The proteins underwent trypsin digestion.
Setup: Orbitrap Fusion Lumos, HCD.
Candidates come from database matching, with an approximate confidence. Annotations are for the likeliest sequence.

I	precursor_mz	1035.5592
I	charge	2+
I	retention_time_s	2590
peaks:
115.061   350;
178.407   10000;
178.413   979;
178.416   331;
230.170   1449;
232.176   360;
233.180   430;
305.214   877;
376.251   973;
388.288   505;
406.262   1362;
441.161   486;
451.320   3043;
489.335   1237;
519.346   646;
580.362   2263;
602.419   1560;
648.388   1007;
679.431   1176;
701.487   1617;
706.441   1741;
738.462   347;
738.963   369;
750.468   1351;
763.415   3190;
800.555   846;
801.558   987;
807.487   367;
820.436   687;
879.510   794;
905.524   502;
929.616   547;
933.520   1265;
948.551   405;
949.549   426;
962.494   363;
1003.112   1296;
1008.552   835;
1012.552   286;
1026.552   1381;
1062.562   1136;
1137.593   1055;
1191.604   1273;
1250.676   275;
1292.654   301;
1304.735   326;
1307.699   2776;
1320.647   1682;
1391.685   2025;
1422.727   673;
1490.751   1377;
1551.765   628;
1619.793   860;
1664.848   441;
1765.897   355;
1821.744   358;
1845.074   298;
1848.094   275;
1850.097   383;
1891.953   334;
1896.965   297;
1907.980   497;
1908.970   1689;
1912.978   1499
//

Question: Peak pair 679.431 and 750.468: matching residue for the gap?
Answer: It works out to 71.037, which fits alanine (A) (residue mass 71.037).

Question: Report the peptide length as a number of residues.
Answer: 13 residues in total.

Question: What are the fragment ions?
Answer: y1 at 451.320; y2 at 580.362; y3 at 679.431; y4 at 750.468; y5 at 879.510; y6 at 1008.552; y7 at 1137.593; y8 at 1250.676; y9 at 1307.699; y10 at 1422.727; y11 at 1551.765; y12 at 1664.848; b1 at 406.262; b2 at 519.346; b3 at 648.388; b4 at 763.415; b5 at 820.436; b6 at 933.520; b7 at 1062.562; b8 at 1191.604; b9 at 1320.647; b10 at 1391.685; b11 at 1490.751; b12 at 1619.793; a6 at 905.524; a9 at 1292.654; precursor-H2O 2+ at 1026.552; cleaved tag at 305.214

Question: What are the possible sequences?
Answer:
1) [+304.2071]-TLEDGLEEEAVEK[+304.2071] - high